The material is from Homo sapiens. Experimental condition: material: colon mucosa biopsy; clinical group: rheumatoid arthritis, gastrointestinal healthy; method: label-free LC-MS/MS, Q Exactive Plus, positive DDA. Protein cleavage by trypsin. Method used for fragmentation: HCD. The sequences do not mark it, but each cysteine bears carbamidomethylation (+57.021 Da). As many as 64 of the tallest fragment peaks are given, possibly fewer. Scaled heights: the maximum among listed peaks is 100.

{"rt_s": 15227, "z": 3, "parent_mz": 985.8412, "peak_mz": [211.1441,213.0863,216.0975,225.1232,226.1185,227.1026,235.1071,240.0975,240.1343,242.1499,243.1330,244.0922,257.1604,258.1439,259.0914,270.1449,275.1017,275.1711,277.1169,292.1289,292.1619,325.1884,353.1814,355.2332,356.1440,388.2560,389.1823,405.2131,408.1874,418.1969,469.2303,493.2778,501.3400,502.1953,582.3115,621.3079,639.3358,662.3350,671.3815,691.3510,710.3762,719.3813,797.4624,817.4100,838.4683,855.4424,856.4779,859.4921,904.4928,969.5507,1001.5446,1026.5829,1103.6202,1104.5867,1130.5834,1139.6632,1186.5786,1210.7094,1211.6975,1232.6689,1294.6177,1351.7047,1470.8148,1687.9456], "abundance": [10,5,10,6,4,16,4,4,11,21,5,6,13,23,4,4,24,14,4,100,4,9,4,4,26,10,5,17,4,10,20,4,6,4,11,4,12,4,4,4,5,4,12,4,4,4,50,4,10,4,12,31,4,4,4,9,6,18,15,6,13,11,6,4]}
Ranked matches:
- YQLQSQENFEAFMKAIGLPEELIQK via the M+1 peak	fairly confident, 85%
- none of these	doubtful, 15%
Modifications: none
Chemical formula: C134H208N32O41S
Backbone bonds with an ion: 10 of 24
From protein: Fatty acid-binding protein, liver (FABP1, P07148)
Species: Homo sapiens
Neutral mass: 2954.502 Da (M+1 peak)
Fragment assignments:
ion	m/z
internal LP	211.1441
internal QS	216.0975
internal EL-H2O	225.1232
internal PE	227.1026
internal QL	242.1499
internal EL	243.1330
internal EN	244.0922
y2-H2O	257.1604
y2-NH3	258.1439
internal EE	259.0914
b2-NH3	275.1017
y2	275.1711
internal FE	277.1169
b2	292.1289
internal LIQ	355.2332
internal PEE	356.1440
y3	388.2560
b3	405.2131
internal LPEE	469.2303
y4	501.3400
internal PEELI	582.3115
internal PEELIQ	710.3762
y7-H2O	838.4683
y7	856.4779
y9	1026.5829
y10	1139.6632
y11	1210.7094
y15	1687.9456